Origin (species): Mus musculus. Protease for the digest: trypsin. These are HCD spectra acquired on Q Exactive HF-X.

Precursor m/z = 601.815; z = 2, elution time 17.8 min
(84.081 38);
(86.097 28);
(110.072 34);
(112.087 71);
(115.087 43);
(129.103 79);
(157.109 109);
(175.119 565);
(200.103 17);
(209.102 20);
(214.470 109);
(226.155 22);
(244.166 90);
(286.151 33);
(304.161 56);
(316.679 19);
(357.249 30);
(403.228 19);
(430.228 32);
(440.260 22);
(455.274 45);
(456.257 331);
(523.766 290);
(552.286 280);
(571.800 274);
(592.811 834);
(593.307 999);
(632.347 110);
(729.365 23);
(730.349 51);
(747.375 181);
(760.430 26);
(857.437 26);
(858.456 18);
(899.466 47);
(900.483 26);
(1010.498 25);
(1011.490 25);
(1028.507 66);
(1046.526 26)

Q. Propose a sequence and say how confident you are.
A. RALDDTARER, high, 98%

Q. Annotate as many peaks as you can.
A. 593.307 [parent-NH3^2] | 592.811 [parent-H2O^2] | 175.119 [y1] | 456.257 [b4] | 523.766 [y9^2] | 747.375 [y6] | 632.347 [y5] | 157.109 [y1-H2O] | 112.087 [immonium R-NH3] | 1028.507 [b9] | 304.161 [y2] | 730.349 [y6-NH3] | 899.466 [b8] | 286.151 [b5^2] | 86.097 [immonium L/I] | 1046.526 [y9] | 1011.490 [b9-NH3] | 1010.498 [b9-H2O] | 729.365 [y6-H2O] | 316.679 [y5^2]

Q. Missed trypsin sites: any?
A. missed=2; after R1 and R8.

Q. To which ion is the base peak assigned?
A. The peak at m/z 593.307 is parent-NH3^2: the whole peptide after loss of ammonia.

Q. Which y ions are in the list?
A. y1, y2, y5, y6 and y9.

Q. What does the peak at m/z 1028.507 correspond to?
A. What appears at m/z 1028.507 is b9, namely the first 9 residues (RALDDTARE), charge 1+.